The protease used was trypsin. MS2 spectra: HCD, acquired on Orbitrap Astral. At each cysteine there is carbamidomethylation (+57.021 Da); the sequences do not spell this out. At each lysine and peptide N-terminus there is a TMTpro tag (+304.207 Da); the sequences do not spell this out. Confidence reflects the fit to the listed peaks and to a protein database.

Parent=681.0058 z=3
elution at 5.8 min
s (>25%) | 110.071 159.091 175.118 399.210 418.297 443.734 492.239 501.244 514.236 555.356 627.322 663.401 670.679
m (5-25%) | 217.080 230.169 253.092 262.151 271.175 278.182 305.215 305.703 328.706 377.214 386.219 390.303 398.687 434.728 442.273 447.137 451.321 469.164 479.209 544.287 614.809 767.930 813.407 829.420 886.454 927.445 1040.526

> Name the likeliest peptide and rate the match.
LHTDDDLNWLDHSR (99%)

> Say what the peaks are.
501.244 = b6^2 | 399.210 = y3 | 110.071 = immonium H | 418.297 = b1 | 443.734 = b5^2 | 492.239 = b6-H2O^2 | 627.322 = y5 | 555.356 = b2 | 159.091 = immonium W | 175.118 = y1 | 514.236 = y4 | 278.182 = b2^2 | 614.809 = b8^2 | 927.445 = y7 | 386.219 = b4^2 | 434.728 = b5-H2O^2 | 813.407 = y6 | 390.303 = a1 | 262.151 = y2 | 1040.526 = y8 | 305.215 = cleaved tag | 377.214 = b4-H2O^2 | 469.164 = HTDD internal | 398.687 = y6-NH3^2 | 253.092 = DH internal | 886.454 = b5 | 447.137 = TDDD internal | 328.706 = b3^2 | 217.080 = TD internal